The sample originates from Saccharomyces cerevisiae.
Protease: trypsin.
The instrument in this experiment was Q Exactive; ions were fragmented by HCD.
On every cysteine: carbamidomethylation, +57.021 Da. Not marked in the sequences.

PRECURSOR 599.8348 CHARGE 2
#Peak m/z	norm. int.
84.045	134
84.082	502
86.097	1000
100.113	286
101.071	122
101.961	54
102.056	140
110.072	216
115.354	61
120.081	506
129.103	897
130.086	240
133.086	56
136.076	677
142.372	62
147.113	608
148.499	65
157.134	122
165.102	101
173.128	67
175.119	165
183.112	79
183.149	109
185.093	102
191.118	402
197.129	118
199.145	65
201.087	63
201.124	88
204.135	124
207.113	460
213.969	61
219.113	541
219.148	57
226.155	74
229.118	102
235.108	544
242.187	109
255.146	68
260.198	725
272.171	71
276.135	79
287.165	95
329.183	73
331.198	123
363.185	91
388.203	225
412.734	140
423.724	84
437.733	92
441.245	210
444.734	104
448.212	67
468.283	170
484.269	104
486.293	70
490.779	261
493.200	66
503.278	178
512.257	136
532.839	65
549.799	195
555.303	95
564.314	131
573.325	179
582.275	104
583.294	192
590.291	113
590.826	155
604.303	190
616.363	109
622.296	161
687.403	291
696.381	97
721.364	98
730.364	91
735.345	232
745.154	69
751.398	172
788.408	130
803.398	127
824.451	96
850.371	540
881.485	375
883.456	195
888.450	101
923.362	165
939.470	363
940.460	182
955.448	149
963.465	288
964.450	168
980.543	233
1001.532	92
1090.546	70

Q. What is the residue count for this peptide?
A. It has 12 residues.

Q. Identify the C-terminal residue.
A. Lysine [K].

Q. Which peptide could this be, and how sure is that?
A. AFVGHAIAGDIK
Certainty: near certain

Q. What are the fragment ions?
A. 84.082 [imm K-NH3], 86.097 [imm L/I], 110.072 [imm H], 120.081 [imm F], 129.103 [y(1)-H2O], 130.086 [y(1)-NH3], 147.113 [y(1)], 191.118 [a(2)], 219.113 [b(2)], 242.187 [y(2)-H2O], 260.198 [y(2)], 412.734 [y(8)(2+)], 441.245 [y(9)(2+)], 484.269 [a(5)], 490.779 [y(10)(2+)], 503.278 [y(5)], 512.257 [b(5)], 555.303 [y(11)-H2O(2+)], 564.314 [y(11)(2+)], 583.294 [b(6)], 590.826 [p-H2O(2+)], 616.363 [y(6)], 687.403 [y(7)], 696.381 [b(7)], 824.451 [b(9)], 881.485 [y(9)], 939.470 [b(10)], 980.543 [y(10)]

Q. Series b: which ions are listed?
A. b2, b5, b6, b7, b9 and b10.

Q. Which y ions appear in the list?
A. y1, y2, y5, y6, y7, y8, y9, y10 and y11.

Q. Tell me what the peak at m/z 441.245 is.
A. The signal at m/z 441.245 corresponds to y(9)(2+), namely the last 9 residues (GHAIAGDIK), charge 2+.

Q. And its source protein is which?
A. Uncharacterized protein YDR514C (YDR514C, Q04408), residues 301 to 312.